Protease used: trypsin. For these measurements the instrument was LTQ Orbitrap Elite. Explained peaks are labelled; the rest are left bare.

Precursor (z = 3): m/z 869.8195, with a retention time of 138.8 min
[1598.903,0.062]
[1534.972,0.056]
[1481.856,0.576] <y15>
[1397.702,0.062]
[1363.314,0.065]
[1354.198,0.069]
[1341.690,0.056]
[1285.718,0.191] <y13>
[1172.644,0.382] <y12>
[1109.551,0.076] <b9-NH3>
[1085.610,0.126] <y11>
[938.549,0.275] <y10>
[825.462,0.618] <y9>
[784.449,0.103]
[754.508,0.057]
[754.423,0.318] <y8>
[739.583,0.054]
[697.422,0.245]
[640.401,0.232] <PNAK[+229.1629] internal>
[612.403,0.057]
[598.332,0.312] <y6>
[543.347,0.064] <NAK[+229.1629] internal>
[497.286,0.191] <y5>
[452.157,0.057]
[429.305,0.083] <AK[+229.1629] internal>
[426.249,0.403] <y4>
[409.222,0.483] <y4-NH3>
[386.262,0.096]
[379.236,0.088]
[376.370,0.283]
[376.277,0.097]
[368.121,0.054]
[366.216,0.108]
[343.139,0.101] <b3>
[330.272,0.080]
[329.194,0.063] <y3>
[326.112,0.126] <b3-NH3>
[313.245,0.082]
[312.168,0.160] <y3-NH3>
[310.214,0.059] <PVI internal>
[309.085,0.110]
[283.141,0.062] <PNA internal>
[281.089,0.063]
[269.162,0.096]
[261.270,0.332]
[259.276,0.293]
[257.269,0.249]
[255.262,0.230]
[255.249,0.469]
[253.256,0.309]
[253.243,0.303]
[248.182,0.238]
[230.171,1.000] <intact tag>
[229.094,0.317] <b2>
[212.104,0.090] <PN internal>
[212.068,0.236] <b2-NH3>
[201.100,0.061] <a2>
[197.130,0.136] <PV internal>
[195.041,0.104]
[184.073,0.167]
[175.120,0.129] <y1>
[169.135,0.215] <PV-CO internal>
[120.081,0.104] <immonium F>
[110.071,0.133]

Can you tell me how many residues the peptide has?
Number of residues: 24.

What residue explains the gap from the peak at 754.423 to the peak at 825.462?
Here the gap is 71.039, a match for alanine (A) with its residue mass of 71.037.

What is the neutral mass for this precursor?
By the relation M = (m/z − 1.00728) × 3, M is 2606.437 Da.

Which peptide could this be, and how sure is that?
1) NNNSGPNAK[+229.1629]PVISFIAGVTAPPGR - 99%

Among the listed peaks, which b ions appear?
b2 and b3.

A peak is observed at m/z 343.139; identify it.
For m/z 343.139, the assignment is b3: the first 3 residues (NNN), charge 1+.

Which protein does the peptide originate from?
Succinate--CoA ligase [ADP/GDP-forming] subunit alpha, mitochondrial (MGAL_10B010943, A0A8B6FPV0), residues 252 to 275.